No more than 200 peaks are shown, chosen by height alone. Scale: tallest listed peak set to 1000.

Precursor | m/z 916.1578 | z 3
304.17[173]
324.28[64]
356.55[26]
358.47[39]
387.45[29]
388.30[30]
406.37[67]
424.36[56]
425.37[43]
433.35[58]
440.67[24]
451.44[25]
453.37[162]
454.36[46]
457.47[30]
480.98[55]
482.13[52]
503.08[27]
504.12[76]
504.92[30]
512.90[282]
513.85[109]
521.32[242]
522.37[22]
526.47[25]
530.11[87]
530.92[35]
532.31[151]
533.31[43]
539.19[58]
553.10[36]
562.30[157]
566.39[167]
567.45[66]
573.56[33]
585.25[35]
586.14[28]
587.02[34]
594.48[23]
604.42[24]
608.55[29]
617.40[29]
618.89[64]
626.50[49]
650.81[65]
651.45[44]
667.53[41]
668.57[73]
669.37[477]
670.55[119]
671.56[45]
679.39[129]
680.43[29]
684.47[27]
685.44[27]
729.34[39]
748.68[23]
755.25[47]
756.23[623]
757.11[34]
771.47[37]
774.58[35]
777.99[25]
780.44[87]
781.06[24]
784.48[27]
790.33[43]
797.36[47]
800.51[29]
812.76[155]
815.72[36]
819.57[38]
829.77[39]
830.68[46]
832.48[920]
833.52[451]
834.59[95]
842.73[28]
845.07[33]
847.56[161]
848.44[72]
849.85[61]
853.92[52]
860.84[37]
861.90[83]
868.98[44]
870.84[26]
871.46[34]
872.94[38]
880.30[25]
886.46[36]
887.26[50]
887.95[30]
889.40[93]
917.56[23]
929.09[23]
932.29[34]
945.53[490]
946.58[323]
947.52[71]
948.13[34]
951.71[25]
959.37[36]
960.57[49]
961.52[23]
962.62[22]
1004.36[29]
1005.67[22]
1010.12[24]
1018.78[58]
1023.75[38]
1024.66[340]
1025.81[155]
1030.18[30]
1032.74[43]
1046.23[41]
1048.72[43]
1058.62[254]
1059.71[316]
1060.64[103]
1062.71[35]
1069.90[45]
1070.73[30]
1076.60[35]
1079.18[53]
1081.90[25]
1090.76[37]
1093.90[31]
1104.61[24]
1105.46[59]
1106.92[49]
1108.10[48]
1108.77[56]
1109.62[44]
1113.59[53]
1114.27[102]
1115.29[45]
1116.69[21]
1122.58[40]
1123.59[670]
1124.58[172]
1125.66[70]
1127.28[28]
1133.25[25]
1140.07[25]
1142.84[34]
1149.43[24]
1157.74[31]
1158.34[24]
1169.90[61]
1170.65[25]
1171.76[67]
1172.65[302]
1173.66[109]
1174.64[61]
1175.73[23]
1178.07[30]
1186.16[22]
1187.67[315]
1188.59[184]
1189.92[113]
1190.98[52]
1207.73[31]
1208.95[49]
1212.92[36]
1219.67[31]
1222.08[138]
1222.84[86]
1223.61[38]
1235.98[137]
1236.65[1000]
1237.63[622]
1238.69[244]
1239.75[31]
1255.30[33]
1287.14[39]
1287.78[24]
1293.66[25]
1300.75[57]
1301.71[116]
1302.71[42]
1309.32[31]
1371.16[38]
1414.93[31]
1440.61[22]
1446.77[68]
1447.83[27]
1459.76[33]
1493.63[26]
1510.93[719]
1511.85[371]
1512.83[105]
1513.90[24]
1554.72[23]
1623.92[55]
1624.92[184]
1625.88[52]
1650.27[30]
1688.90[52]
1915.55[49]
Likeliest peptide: [iTRAQ8plex]-TDM[Oxidation]ENLVLPILEILYHVEER (prob. 99%)
Mods: an iTRAQ 8-plex tag on the N-terminus and oxidation on M3
Chemical formula: C116[13C]7H200N29[15N]O38S
Explained intensity: 55%
Cleavages seen: 15 of 19
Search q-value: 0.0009
Protein: Dymeclin (Dym, B4F766)
Measured neutral mass: 2745.452 Da
Stretches of unproven order: M3-E4, N5-L6, P9-I10, E19-R20
Peak assignments: b8 1236.65; y6 832.48; y12 1510.93; b7 1123.59; y12 2+ 756.23; b8 isotope 1237.63; y7 945.53; y5 669.37; y6 isotope 833.52; y12 isotope 1511.85; b6 1024.66; y7 isotope 946.58; y9 1187.67; b6 2+ 512.90; y8 1058.62; b2 521.32; y9 isotope 1188.59; y2 304.17; b7 isotope 1124.58; b7 2+ 562.30; y13 2+ 812.76; b6 isotope 1025.81; y4 532.31; b18 2+ 1222.08; y5 isotope 670.55; y8 2+ 530.11; b11 2+ 780.44; y14 2+ 861.90; b10 1446.77; b1 406.37; y3 433.35; y10 1300.75; y13 1623.92; b12 1688.90; b4 797.36; y4 isotope 533.31; b10 isotope 1447.83; b2 isotope 522.37

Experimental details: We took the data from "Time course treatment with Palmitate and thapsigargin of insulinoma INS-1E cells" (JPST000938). The sample under study is from Rattus rattus. Recorded for this sample: material: INS-1E insulinoma cells; strain: INS-1E. The proteins were cleaved with trypsin. Measured on LTQ Orbitrap Velos (CID). Low-resolution MS/MS; allow 0.5 m/z on fragment masses.